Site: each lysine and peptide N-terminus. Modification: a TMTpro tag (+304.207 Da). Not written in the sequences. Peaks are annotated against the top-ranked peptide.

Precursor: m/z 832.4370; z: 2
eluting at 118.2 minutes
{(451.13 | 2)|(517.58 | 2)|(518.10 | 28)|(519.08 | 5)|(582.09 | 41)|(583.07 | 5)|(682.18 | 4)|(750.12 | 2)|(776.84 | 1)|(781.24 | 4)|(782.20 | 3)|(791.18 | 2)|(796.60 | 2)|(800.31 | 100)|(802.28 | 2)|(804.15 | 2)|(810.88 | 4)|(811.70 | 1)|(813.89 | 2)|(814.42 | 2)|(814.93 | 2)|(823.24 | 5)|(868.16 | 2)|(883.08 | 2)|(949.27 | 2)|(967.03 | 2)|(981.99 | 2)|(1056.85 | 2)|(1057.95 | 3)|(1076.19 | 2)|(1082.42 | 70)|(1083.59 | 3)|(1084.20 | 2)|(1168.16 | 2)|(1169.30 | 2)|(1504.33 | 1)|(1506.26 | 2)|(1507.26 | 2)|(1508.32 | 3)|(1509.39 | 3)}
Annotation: 582.09 y4; 583.07 y4 13C; 682.18 b3; 781.24 b4; 782.20 b4 13C; 823.24 precursor-H2O++; 1082.42 b7; 1083.59 b7 13C
ID: TLYVSVDPYM[+15.9949]R [98%]
Mods: oxidation on M10
Formula: C69[13C]7H119N15[15N]2O22S
Precursor mass error: -1.0 ppm
Matched intensity: 41%
Bond coverage: 3 of 10
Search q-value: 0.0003
Order taken from the database: T1-Y3, S5-D7, P8-R11

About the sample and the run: The sample was taken from Bacillus phage SPO1. Experimental condition: material: phage-infected cell lysate; extract: soluble protein after heat treatment (PISA); multiplexed conditions: buffer control, 3′3′-cGAMP 200 µM, 3′3′-cGG 200 µM; heat gradient 48–58 °C. Protease: trypsin. Acquisition details: instrument Orbitrap Eclipse, fragmentation CID. Fragment masses are of low resolution, good to about 0.5 m/z.